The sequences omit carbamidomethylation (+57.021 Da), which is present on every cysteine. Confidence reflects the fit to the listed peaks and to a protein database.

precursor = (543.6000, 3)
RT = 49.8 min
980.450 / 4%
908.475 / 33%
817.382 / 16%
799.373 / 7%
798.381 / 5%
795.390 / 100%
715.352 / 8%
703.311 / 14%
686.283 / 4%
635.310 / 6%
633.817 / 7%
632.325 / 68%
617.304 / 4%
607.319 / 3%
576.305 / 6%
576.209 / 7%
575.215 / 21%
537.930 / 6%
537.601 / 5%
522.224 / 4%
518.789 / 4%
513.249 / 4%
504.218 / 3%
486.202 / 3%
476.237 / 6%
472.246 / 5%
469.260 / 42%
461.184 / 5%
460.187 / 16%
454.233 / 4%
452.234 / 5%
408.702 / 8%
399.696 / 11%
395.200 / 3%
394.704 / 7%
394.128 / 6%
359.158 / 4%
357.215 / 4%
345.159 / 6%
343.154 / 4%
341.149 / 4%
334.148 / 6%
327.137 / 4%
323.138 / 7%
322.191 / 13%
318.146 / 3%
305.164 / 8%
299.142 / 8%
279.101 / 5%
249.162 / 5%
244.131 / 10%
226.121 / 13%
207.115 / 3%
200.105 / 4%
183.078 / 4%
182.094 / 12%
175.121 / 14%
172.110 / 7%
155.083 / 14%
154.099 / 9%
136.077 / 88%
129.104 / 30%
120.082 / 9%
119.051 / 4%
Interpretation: QAYDDKIYYFFR
ID confidence: 0.99
Runners-up: none found
PTMs: none | Share of listed intensity explained: 76% | Source protein: Semaphorin-7A (SEMA7A, O75326) | Taxon: Homo sapiens | Precursor neutral mass: 1627.778 Da | Residues whose order the peaks leave open: Q1-A2
Assigned peaks:
- 120.082: immonium F
- 136.077: immonium Y
- 172.110: a2
- 175.121: y1
- 182.094: b2-H2O
- 183.078: b2-NH3
- 200.105: b2
- 244.131: DK internal
- 279.101: YD internal
- 299.142: YY-CO internal
- 305.164: y2-NH3
- 322.191: y2
- 327.137: YY internal
- 345.159: b3-H2O
- 357.215: DKI internal
- 359.158: DDK internal
- 394.128: YDD internal
- 408.702: b7-H2O++
- 452.234: y3-NH3
- 460.187: b4-H2O
- 469.260: y3
- 472.246: DDKI internal
- 518.789: y7++
- 522.224: YDDK internal
- 537.601: p-H2O+++
- 537.930: p-NH3+++
- 575.215: b5-H2O
- 576.305: y8++
- 632.325: y4
- 633.817: y9++
- 703.311: b6-H2O
- 715.352: y10++
- 795.390: y5
- 817.382: b7-NH3
- 908.475: y6
- 980.450: b8-NH3

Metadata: The origin of the sample is Homo sapiens. Fragmentation method: HCD.